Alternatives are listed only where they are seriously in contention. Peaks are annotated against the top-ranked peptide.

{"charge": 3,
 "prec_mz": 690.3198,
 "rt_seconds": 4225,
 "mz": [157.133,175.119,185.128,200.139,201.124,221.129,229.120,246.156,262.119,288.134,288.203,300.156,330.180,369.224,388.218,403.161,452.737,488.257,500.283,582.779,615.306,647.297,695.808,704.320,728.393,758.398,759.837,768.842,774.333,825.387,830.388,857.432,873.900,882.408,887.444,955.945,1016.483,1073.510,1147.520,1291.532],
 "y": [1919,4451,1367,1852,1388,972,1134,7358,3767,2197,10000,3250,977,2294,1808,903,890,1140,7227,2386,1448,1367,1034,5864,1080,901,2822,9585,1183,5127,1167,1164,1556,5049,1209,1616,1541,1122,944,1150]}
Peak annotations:
- y1, 175.119
- y2, 246.156
- y6(2+), 388.218
- y7(2+), 452.737
- y9(2+), 582.779
- y10(2+), 647.297
- y11(2+), 704.320
- y13(2+), 825.387
- y14(2+), 882.408
- y15(2+), 955.945
- y6-17, 758.398
- y7-17, 887.444
- y8-17, 1016.483
- y9-17, 1147.520
- y11-17(2+), 695.808
- y14-17(2+), 873.900
- b3-18, 288.134
- b4-17, 403.161
- int FN, 262.119
Possible identities:
1) GTFNVE(me)NEMEEMRIEAR [25%]
Observed mass: 2067.938 Da

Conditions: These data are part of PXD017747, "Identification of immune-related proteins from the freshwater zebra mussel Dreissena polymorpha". Source organism: Dreissena polymorpha. Enzymatic digestion was performed using trypsin. The instrument was Q Exactive HF.